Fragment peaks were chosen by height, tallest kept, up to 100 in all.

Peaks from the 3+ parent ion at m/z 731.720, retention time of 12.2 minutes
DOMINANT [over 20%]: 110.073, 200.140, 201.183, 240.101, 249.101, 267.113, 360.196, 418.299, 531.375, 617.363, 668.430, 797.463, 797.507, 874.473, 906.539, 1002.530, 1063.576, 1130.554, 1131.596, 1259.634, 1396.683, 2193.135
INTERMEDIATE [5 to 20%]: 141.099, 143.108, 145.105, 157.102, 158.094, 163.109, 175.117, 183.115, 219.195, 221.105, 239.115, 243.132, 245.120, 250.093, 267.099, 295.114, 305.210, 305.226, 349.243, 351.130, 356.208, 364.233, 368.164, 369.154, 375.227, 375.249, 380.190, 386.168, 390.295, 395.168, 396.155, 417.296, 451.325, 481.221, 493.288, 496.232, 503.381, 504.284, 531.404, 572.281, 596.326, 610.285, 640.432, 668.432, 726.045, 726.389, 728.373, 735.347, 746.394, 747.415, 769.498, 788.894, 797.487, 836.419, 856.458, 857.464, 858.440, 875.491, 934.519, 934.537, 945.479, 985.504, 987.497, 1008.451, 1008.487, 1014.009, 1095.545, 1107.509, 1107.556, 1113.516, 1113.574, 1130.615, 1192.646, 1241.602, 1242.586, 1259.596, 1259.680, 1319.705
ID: (itraq8)-ILHEHEQQQEIELSR
Match probability: 99%
Modifications: an iTRAQ 8-plex tag on the N-terminus
Chemical formula: C87[13C]7H153N28[15N]O31
Calculated monoisotopic mass: 2192.1492 Da
Explained intensity: 38%
Cleavages seen: 12 of 14
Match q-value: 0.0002
Protein match: Eukaryotic translation initiation factor 3 subunit A (Ahy_B06g081995, A0A444YMJ1)
Residues: 717-731
Neutral mass: 2192.138 Da
Order not shown by the fragments: E12-S14
Interpreted peaks:
y1 +R: 175.117
y4 +ELS: 504.284
y5 +I: 617.363
y6 +E: 746.394
y7 +Q: 874.473
y8 +Q: 1002.530
y10 +EQ: 1259.634
y11 +H: 1396.683
b1 +(itraq8)-I: 418.299
b2 +L: 531.375
b3 +H: 668.432
b4 +E: 797.487
b5 +H: 934.537
b6 +E: 1063.576
b7^2 +Q: 596.326
b8 +Q: 1319.705
b10^2 +QE: 788.894
y1-NH3: 158.094
y2-NH3: 245.120
y7-H2O: 856.458
y8-NH3: 985.504
y9-NH3: 1113.574
y10-H2O: 1241.602
y10-NH3: 1242.586
a1: 390.295
a2: 503.381
p-NH3^3: 726.045
int EQQ: 386.168
int HEQ: 395.168
int EHE: 396.155
imm(H): 110.073

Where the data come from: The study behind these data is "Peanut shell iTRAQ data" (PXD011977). Sample organism: Arachis hypogaea. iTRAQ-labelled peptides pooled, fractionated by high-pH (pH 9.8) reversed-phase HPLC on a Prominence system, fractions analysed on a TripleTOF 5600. Digestion protease: trypsin. Instrument of acquisition: TripleTOF 5600.